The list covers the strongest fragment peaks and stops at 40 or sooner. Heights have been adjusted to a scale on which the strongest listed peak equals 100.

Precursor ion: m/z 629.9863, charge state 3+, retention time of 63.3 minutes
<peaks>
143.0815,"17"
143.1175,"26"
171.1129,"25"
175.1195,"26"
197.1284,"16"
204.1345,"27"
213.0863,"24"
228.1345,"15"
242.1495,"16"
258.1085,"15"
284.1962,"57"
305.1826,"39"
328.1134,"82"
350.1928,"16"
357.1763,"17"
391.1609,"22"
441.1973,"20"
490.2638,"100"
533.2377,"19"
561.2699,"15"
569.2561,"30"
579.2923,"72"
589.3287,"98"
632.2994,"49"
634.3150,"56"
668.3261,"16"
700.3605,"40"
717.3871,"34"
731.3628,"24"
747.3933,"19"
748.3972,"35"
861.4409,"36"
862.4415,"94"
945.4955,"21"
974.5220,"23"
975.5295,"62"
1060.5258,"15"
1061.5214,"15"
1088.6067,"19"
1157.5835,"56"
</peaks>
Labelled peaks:
* 143.08 = b2
* 143.12 = internal AV-CO
* 171.11 = internal AV
* 197.13 = internal VP
* 204.13 = y2
* 213.09 = internal PN[Deamidated]
* 228.13 = internal QV
* 242.15 = b3
* 305.18 = y3
* 328.11 = internal PN[Deamidated]D
* 350.19 = y7-H2O^2
* 357.18 = b4
* 391.16 = internal DAGF
* 441.20 = internal PN[Deamidated]DL
* 490.26 = y5
* 569.26 = internal PN[Deamidated]DLQ
* 579.29 = y11^2
* 589.33 = y6
* 632.30 = b7
* 668.33 = internal PN[Deamidated]DLQV
* 700.36 = y7-NH3
* 717.39 = y7
* 731.36 = b8
* 945.50 = y9
* 1060.53 = y10
* 1061.52 = y10 iso1
* 1157.58 = y11
Putative IDs:
  AAVDAGFVPN[Deamidated]DLQVGQTGK, probability 99%
Modifications: deamidation on N10
Calculated mass: 1886.9374 Da
Precursor mass error: -0.2 ppm
Bond coverage: 12 of 18
From protein: Electron transfer flavoprotein subunit alpha (ETFA, F1MWR3)
Protein positions: 250-268
Order not fixed by the main ion series: A5-F7, D11-L12, G15-Q16, G18-K19

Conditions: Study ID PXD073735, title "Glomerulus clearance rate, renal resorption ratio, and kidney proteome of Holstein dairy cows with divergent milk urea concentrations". Organism: Bos taurus. The sample: strain: German Holstein; material: kidney cortex and medulla; medium: total mixed ration, 15% crude protein. The peptides result from digestion with trypsin. Instrument | Q Exactive HF.